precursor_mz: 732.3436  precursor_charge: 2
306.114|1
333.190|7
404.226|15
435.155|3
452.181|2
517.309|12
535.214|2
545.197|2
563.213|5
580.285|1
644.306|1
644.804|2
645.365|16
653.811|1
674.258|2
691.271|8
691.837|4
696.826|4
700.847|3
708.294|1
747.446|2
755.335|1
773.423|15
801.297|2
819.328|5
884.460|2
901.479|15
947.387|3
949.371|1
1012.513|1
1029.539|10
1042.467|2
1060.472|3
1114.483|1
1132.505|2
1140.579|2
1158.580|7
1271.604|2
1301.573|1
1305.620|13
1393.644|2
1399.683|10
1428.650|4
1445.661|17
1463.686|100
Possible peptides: {"ASM[+15.9949]Q[+0.9840]QQQQLASAR": "99%"}
Modified residues: oxidation on M3 and deamidation on Q4
Molecular formula: C57H98N20O23S
Precursor error: -7.4 ppm
Share of listed intensity explained: 82%
Backbone bonds with an ion: 10 of 12
Protein match: Chromatin target of PRMT1 protein (CHTOP, Q9Y3Y2)
Measured neutral mass: 1462.673 Da
Identified fragments: {"y3+": 333.190, "y4+": 404.226, "y5+": 517.309, "y6+": 645.365, "y7+": 773.423, "y8+": 901.479, "y9+": 1029.539, "y10+": 1158.580, "y11+": 1305.620, "y12++": 696.826, "b3+": 306.114, "b4+": 435.155, "b5+": 563.213, "b6+": 691.271, "b7+": 819.328, "b8+": 947.387, "b9+": 1060.472, "y8-NH3+": 884.460, "y9-NH3+": 1012.513, "y10-H2O+": 1140.579, "y11-H2O++": 644.306, "y11-NH3++": 644.804, "b5-H2O+": 545.197, "b6-NH3+": 674.258, "b7-CH4SO+": 755.335, "b9-H2O+": 1042.467, "b10-NH3+": 1114.483, "a5+": 535.214, "parent+": 1463.686}

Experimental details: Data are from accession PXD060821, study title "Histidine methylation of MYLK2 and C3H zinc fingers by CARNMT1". Species in the dataset: Caenorhabditis elegans and Homo sapiens. Sample conditions: strain: Flp-In T-REx 293 (HEK293-derived). Peptides were generated by digestion with trypsin. Instrument of acquisition: timsTOF Pro.